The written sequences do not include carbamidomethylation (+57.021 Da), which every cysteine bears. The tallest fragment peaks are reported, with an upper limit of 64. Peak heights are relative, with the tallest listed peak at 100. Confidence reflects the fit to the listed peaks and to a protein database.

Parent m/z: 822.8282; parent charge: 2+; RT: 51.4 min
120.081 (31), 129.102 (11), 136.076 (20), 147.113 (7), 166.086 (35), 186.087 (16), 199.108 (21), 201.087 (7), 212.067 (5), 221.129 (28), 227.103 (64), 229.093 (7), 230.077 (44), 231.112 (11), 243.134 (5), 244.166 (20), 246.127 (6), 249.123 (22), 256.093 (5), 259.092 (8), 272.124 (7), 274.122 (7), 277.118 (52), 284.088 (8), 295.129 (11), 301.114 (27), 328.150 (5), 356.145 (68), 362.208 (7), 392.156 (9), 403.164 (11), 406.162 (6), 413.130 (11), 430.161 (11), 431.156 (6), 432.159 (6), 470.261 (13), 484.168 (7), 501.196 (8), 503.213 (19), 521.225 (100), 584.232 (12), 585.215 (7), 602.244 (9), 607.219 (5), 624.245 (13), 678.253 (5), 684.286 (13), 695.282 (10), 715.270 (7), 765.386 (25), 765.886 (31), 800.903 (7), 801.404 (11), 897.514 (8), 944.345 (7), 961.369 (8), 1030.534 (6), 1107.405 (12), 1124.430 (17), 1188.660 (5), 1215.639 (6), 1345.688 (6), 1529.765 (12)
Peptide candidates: {"DNAEATMNNYPEEF": "99%"}
Mods: none
Formula: C69H97N17O28S
Theoretical neutral mass: 1643.6410 Da
Mass error: +0.5 ppm
Backbone bonds with an ion: 9 of 13
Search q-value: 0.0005
Species: Synechocystis sp.
Stretches of unproven order: D1-N2, M7-N9, P11-E12
Assigned peaks: 521.225 -> y4; 356.145 -> internal PEE; 227.103 -> internal PE; 277.118 -> y2-H2O; 230.077 -> b2; 166.086 -> y1; 120.081 -> Imm-F; 301.114 -> b3; 199.108 -> internal PE-CO; 136.076 -> Imm-Y; 503.213 -> y4-H2O; 1124.430 -> b10; 186.087 -> internal NA; 684.286 -> y5; 1107.405 -> b10-NH3; 584.232 -> b6-H2O; 295.129 -> y2; 430.161 -> b4; 413.130 -> b4-NH3; 392.156 -> internal NNY; 602.244 -> b6; 259.092 -> internal EE; 961.369 -> b9; 284.088 -> b3-NH3; 501.196 -> b5; 272.124 -> internal AEA; 484.168 -> b5-NH3; 715.270 -> b7-H2O; 201.087 -> internal AE; 229.093 -> internal NN; 585.215 -> b6-NH3; 944.345 -> b9-NH3; 406.162 -> y3-H2O; 212.067 -> b2-H2O

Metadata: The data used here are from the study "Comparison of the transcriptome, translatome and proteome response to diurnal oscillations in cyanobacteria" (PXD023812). Source species: Synechocystis sp. PCC 6803 substr. GT-I. Cleavage enzyme: trypsin. Run on Q Exactive HF, fragmented with HCD.